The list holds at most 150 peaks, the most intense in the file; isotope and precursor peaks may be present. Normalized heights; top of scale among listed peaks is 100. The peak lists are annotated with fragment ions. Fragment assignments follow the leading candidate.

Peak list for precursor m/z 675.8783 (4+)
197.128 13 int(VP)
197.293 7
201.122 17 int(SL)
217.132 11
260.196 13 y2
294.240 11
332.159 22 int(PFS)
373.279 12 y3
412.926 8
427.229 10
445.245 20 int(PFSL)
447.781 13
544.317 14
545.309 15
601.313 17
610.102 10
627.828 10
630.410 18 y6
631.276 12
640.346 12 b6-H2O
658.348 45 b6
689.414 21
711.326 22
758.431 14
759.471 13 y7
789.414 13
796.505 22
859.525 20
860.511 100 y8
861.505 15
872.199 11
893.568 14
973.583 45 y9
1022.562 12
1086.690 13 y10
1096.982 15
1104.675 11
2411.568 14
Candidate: VNPFSLVPVLNDDGFILTESVAILK
P(correct): 0.90
Calculated monoisotopic mass: 2699.4786 Da
Cleavages seen: 8 of 24
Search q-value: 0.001
Source protein: GST (MEDL_9263, A0A8S3QBD4)
Position in protein: 48-72
Neutral mass: 2699.484 Da
Stretches of unproven order: V1-L6, V7-F15, S20-A22, L24-K25

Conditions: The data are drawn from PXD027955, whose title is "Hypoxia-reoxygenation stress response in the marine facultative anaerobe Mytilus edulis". Taxonomy: Mytilus edulis. Experimental condition: material: digestive gland mitochondria; extract: phosphoprotein enrichment; treatment: hypoxia-reoxygenation (10 min anoxia, 15 min reoxygenation). The digestion used trypsin. Instrument of acquisition: Q Exactive.